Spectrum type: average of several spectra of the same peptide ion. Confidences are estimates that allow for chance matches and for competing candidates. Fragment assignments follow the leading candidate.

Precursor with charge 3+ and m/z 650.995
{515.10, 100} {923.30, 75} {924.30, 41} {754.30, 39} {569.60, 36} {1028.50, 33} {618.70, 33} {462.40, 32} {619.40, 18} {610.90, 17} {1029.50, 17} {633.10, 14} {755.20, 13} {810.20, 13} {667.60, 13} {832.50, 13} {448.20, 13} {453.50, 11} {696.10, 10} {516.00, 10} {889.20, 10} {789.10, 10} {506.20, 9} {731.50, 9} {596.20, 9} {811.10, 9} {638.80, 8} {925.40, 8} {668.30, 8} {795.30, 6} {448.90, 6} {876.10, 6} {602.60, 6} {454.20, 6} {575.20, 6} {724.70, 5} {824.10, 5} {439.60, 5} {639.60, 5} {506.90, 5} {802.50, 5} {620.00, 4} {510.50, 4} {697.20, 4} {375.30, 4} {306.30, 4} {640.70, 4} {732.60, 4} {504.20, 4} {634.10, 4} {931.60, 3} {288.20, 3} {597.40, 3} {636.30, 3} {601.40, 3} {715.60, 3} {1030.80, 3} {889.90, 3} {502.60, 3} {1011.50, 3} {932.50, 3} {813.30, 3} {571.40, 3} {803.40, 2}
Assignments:
y2: 288.20
y3: 375.30
y4: 504.20
y6: 731.50
y7: 802.50
y8: 931.60
y9: 1028.50
y9++: 515.10
y10++: 571.40
b6: 696.10
b7: 810.20
b8: 923.30
b8++: 462.40
b10++: 575.20
b11++: 610.90
b12++: 667.60
b14++: 789.10
b15++: 832.50
b16++: 889.20
y11-H2O++: 619.40
b6 iso1: 697.20
y6 iso1: 732.60
y7 iso1: 803.40
b7 iso1: 811.10
b8 iso1: 924.30
y9 iso1: 1029.50
Peptide: VMHNVDNIPEALNESLR, 0.99
Modifications: none; Molecular formula: C82H135N25O28S; Cleavages seen: 11 of 16; Protein: NAD/NADP-dependent indole-3-acetaldehyde reductase (SPAC19G12.09, O13848); Residues whose order the peaks leave open: V1-D6

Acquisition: Organism of origin: Schizosaccharomyces pombe. The fragmentation method was CID. MS2 resolution: low (0.5 m/z tolerance).